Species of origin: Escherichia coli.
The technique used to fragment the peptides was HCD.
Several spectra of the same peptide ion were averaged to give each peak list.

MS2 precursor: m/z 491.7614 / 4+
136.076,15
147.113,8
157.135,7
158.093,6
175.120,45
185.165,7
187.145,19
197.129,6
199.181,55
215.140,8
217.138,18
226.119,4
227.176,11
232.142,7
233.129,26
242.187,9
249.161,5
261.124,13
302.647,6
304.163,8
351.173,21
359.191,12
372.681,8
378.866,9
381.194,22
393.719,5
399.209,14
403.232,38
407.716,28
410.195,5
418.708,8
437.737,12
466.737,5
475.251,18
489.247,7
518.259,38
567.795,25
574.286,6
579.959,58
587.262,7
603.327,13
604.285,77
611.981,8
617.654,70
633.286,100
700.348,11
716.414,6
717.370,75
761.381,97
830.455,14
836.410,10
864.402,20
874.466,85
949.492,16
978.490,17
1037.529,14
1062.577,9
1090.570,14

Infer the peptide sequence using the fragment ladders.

Taking the precursor at m/z 491.7614 with its charge of 4+, we get a neutral mass of 1963.016 Da.

y-ion series, C-terminus onward, starting at 19.018 (water plus a proton):
y1 175.120: +156.102 = R
y2 304.163: +129.043 = E
y3 403.232: +99.069 = V
y4 518.259: +115.027 = D
y5 633.286: +115.027 = D
y6 761.381: +128.095 = K
y7 874.466: +113.085 = L/I
y8 1037.529: +163.063 = Y
From the last y ion to the intact peptide (MH+): 926.49 = an unassigned stretch

From a start of one proton (1.007), the b ions read from the N-terminal end:
b2 227.176: +226.169 = perhaps L/I + L/I
b? 716.414: +489.238 = an unassigned stretch
b? 830.455: +114.041 = N
b? 1090.570: +260.115 = a gap that could be L/I + M(+15.99), or P + Y

Across the two ladders, b 830.455 to the complement of y 1037.529: 97.05 = P

Result: [226.169 Da][489.238 Da]NPYLKDDVER, incomplete where a mass is shown. Leu and Ile weigh the same, so both are written L.

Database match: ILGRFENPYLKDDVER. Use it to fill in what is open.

The gap of 226.169 is IL, calculated 226.168.
The gap of 489.238 is GRFE, calculated 489.234.
Whole peptide: calculated 1963.016 Da, measured 1963.016.

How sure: confident, 99%
Labelled peaks: 136.076 -> Imm-Y; 158.093 -> y1-NH3; 175.120 -> y1; 199.181 -> a2; 227.176 -> b2; 233.129 -> int PY-CO; 242.187 -> int LK; 261.124 -> int PY; 304.163 -> y2; 372.681 -> y6-NH3^2+; 378.866 -> y9^3+; 381.194 -> y6^2+; 403.232 -> y3; 437.737 -> y7^2+; 518.259 -> y4; 567.795 -> y9^2+; 579.959 -> y14^3+; 617.654 -> y15^3+; 633.286 -> y5; 716.414 -> b6; 761.381 -> y6; 830.455 -> b7; 874.466 -> y7; 1037.529 -> y8; 1062.577 -> a9; 1090.570 -> b9